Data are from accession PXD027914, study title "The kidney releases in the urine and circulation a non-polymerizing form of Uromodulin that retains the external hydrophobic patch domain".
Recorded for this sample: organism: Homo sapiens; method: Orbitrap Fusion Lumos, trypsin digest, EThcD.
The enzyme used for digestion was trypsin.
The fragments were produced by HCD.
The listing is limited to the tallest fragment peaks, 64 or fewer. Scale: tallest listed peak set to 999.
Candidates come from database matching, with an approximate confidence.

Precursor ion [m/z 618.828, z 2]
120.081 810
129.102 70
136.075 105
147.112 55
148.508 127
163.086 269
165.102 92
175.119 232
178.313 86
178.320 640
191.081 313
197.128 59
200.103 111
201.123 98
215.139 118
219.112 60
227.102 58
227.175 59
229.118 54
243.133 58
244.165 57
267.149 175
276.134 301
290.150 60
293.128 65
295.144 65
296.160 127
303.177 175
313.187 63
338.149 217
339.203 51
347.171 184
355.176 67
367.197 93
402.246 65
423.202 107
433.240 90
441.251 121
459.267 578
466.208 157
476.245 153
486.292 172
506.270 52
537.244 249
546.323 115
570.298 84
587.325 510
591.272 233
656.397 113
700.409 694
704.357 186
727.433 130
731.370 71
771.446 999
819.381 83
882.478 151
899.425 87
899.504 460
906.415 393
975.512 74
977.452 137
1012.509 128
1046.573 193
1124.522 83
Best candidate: (+43.01)-FFQALQGVQR
Conf.: very likely
Chemical formula: C56H85N17O15 | Theoretical neutral mass: 1235.6411 Da | Explained intensity: 58% | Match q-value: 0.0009 | Measured neutral mass: 1235.641 Da | Order not fixed by the main ion series: none
Assigned peaks:
* 771.446 = y7
* 120.081 = Imm-F
* 700.409 = y6
* 459.267 = y4
* 587.325 = y5
* 899.504 = y8
* 191.081 = b1
* 276.134 = int(FQ)
* 163.086 = a1
* 537.244 = b4
* 175.119 = y1
* 338.149 = b2
* 1046.573 = y9
* 347.171 = int(FQA)
* 303.177 = y2
* 466.208 = b3
* 882.478 = y8-17
* 200.103 = int(QA)
* 570.298 = y5-17
* 402.246 = y3
* 313.187 = int(QAL)